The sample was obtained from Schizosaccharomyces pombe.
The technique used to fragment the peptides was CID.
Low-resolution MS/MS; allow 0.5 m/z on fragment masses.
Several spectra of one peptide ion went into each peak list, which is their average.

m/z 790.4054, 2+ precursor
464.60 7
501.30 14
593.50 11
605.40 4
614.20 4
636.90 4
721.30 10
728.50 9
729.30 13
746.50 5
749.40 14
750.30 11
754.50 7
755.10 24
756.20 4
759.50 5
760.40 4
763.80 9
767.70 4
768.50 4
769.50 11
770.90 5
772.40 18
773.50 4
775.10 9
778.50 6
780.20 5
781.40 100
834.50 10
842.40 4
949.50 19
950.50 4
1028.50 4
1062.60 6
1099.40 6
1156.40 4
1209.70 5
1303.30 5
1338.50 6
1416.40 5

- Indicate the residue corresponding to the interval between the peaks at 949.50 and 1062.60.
  Delta = 113.10; match: leucine or isoleucine (L/I) (residue mass 113.08).

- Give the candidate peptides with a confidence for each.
  QLEM(ox)LDLQEGFIK
Posterior probability: 99%

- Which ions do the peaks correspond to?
  501.30,b_4-NH3
593.50,y_5
605.40,y_10 2+
614.20,b_5-NH3
721.30,y_6
728.50,b_6-H2O
729.30,b_6-NH3
746.50,b_6
781.40,precursor-H2O 2+
834.50,y_7
842.40,b_7-NH3
949.50,y_8
950.50,y_8 M+1
1062.60,y_9
1099.40,b_9-NH3
1156.40,b_10-NH3
1209.70,y_10
1338.50,y_11

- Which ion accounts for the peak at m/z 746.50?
  Peak m/z 746.50 -> b_6: the first 6 residues (QLEMLD), charge 1+.

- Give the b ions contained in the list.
  b6.